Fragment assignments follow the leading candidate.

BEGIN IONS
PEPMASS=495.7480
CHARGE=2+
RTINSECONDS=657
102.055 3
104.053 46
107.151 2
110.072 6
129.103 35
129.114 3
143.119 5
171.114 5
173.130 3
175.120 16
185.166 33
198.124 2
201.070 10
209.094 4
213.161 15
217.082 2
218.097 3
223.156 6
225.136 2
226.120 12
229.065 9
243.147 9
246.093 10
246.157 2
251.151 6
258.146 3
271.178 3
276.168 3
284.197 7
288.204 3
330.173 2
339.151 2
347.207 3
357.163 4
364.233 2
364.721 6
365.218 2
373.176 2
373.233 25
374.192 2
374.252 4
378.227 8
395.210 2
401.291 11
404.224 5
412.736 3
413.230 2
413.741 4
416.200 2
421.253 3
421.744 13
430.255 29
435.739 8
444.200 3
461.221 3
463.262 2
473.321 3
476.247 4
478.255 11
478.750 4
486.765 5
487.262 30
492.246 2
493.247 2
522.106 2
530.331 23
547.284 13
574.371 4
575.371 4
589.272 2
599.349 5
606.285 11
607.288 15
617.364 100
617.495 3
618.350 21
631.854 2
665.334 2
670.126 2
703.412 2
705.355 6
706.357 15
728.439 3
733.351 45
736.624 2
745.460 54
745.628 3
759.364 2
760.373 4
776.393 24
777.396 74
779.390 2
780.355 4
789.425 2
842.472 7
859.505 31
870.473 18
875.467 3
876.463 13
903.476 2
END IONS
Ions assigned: y1 (175.120); y2 (246.157); y3 (347.207); y4 (476.247); y5 (547.284); y7 (733.351); b3 (258.146); b4 (373.176); y3-NH3 (330.173); immonium E (102.055); immonium R (129.114)
Potential peptides:
  SGIDAAETAR, 0.90
Calculated mass: 989.4778 Da
Precursor error: +3.7 ppm
Matched intensity: 10%
Source protein: Pyridoxal phosphate homeostasis protein (DVU_0051, Q72G12)
Protein positions: 141-150
Species: Nitratidesulfovibrio vulgaris
Residues whose order the peaks leave open: S1-I3
Looks chimeric with: IVAVNSETR (2+, m/z 494.78): b2 (213.161); y2 (276.168); b3 (284.197); y4 (492.246); y5 (606.285); y6 (705.355); y7 (776.393); y8 (875.467)

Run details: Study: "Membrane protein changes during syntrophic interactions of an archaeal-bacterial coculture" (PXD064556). The study's record names Nitratidesulfovibrio vulgaris str. Hildenborough and Methanococcus maripaludis S2. Digestion enzyme: trypsin. Peptides were fragmented with HCD and the spectra were recorded on Orbitrap Exploris 480.